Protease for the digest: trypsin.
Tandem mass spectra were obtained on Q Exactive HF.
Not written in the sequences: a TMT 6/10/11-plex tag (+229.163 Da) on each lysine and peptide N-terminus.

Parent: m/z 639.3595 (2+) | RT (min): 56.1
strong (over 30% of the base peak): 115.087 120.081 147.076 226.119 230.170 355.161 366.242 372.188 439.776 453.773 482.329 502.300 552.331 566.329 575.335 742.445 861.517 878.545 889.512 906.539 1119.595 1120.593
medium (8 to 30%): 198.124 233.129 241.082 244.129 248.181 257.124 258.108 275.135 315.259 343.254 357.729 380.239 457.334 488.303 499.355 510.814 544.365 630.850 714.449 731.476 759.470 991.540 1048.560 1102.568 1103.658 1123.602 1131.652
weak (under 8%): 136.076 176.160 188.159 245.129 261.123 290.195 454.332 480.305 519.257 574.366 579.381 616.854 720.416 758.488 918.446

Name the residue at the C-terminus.
The residue is glutamine (Q).

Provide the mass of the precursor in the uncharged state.
Neutral mass = 2 × (m/z − 1.00728) = 1276.704 Da.

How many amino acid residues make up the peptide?
The peptide has 8 residues.

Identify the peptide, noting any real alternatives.
IRPYFPQQ (99%)

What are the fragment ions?
120.081 -> Imm-F; 136.076 -> Imm-Y; 147.076 -> y(1); 198.124 -> int PQ-CO; 226.119 -> int PQ; 230.170 -> whole tag; 233.129 -> int PY-CO; 245.129 -> int FP; 257.124 -> y(2)-H2O; 258.108 -> y(2)-NH3; 261.123 -> int PY; 275.135 -> y(2); 315.259 -> a(1); 343.254 -> b(1); 355.161 -> y(3)-NH3; 372.188 -> y(3); 380.239 -> b(4)²⁺; 453.773 -> b(5)²⁺; 482.329 -> b(2)-NH3; 499.355 -> b(2); 502.300 -> b(6)²⁺; 519.257 -> y(4); 566.329 -> b(7)²⁺; 579.381 -> b(3)-NH3; 630.850 -> parent-NH3²⁺; 731.476 -> a(4); 742.445 -> b(4)-NH3; 759.470 -> b(4); 878.545 -> a(5); 889.512 -> b(5)-NH3; 906.539 -> b(5); 918.446 -> y(7)-NH3; 1103.658 -> a(7); 1131.652 -> b(7)